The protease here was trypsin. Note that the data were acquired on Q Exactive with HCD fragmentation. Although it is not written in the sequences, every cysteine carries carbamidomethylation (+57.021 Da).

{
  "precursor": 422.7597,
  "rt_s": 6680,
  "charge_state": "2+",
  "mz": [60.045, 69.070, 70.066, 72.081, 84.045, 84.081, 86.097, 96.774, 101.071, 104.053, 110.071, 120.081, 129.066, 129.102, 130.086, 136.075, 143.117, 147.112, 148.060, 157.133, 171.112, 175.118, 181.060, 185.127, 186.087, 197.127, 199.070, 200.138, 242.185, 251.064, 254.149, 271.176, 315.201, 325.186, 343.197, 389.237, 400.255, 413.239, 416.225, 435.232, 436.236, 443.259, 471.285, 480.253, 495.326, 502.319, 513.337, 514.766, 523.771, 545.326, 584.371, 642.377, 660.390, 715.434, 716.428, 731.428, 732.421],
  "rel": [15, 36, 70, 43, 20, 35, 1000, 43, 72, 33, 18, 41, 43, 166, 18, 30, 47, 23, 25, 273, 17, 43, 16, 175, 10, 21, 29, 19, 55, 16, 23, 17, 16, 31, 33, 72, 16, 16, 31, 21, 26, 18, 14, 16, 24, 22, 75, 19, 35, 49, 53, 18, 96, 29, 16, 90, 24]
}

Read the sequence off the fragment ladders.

Precursor neutral mass is 843.505 Da (m/z 422.7597, charge state 2+).

y series, reading in from the C-terminus, initial value water plus a proton (19.018):
y1 148.060: +129.042 = E
y3 389.237: +241.177 = a gap (could be K + L/I, in either order)
y4 502.319: +113.082 = L/I
y6 660.390: +158.071 = a gap (could be A + S, or G + T, in either order)
y7 731.428: +71.038 = A
Taking the last y ion from MH+ leaves 113.08 = L/I

Reading the b ions from the N-terminus, with a proton (1.007) as the start:
b2 185.127: +184.120 = a gap (could be A + L/I, in either order)
b4 343.197: +158.070 = a gap (could be A + S, or G + T, in either order)
b6 584.371: +241.174 = a gap (could be K + L/I, in either order)
The whole peptide (MH+ - H2O) lies 242.13 above the last b ion, matching a gap (could be E + L/I, or K + N, in either order)

b 584.371 plus y 389.237 differs from the neutral mass plus two protons by 128.09 = K
b 584.371 plus y 148.060 differs from the neutral mass plus two protons by 113.09 = L/I

That gives LA<158.070>LKLE; these steps do not settle the rest. Each L may be isoleucine.

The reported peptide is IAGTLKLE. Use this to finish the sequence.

The gap of 158.070 is GT, calculated 158.069.
Whole peptide: calculated 843.507 Da, measured 843.505.

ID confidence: 98%
Annotation:
y1: 148.060
y3: 389.237
y4: 502.319
y6: 660.390
y7: 731.428
b2: 185.127
b4: 343.197
b6: 584.371
y6-H2O: 642.377
b4-H2O: 325.186
a2: 157.133
a4: 315.201
internal-AG-CO: 101.071
internal-AG: 129.066
internal-LK: 242.185
internal-GTLK: 400.255
Imm-E-H2O: 84.045
Imm-K-NH3: 84.081
Imm-L/I: 86.097